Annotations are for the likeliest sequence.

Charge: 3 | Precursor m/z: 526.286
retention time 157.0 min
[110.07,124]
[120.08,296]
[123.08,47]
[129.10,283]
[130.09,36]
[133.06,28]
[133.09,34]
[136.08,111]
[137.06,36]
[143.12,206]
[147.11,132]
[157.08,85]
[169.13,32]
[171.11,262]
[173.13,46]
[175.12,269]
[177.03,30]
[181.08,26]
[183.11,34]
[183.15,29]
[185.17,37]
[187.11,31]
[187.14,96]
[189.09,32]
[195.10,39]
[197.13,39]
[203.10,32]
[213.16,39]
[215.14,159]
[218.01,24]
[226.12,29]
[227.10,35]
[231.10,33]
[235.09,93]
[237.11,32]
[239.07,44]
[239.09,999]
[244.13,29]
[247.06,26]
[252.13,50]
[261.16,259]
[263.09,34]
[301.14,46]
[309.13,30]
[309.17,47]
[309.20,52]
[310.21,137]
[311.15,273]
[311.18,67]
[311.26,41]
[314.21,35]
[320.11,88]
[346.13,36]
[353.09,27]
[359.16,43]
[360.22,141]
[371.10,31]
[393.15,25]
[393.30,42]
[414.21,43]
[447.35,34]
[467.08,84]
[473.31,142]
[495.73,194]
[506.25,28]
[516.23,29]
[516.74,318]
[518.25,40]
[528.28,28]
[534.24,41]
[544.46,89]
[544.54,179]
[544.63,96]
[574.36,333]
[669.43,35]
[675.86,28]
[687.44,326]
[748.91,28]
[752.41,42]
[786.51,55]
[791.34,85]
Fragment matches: 147.11 -> y1, 261.16 -> y2, 360.22 -> y3, 473.31 -> y4, 574.36 -> y5, 687.44 -> y6, 786.51 -> y7, 171.11 -> b2, 320.11 -> b3, 534.24 -> b5, 791.34 -> b7, 129.10 -> y1-H2O, 130.09 -> y1-NH3, 244.13 -> y2-NH3, 669.43 -> y6-H2O, 516.23 -> b5-H2O, 143.12 -> a2, 506.25 -> a5, 314.21 -> internal-VLT, 359.16 -> internal-TEQ
Proposed sequence: VAC(+45.99)ITEQVLTLVNK
Reliability: near certain, 99%
Monoisotopic mass: 1575.8364 Da
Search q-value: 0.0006
Source protein: Dolichyl-diphosphooligosaccharide--protein glycosyltransferase subunit 1 (RPN1, P04843)
Neutral mass: 1575.836 Da
Order not shown by the fragments: V1-A2, I4-T5, E6-Q7

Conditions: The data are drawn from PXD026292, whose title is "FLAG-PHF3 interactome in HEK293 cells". The sample under study is from Homo sapiens. Recorded for this sample: strain: HEK293T; material: cells (anti-FLAG immunoprecipitate); treatment: empty vector control; time: 48 h after transfection; extract: glycine eluate, trypsin digest. The proteins were cleaved with trypsin. Fragment spectra were generated by HCD and measured on Q Exactive.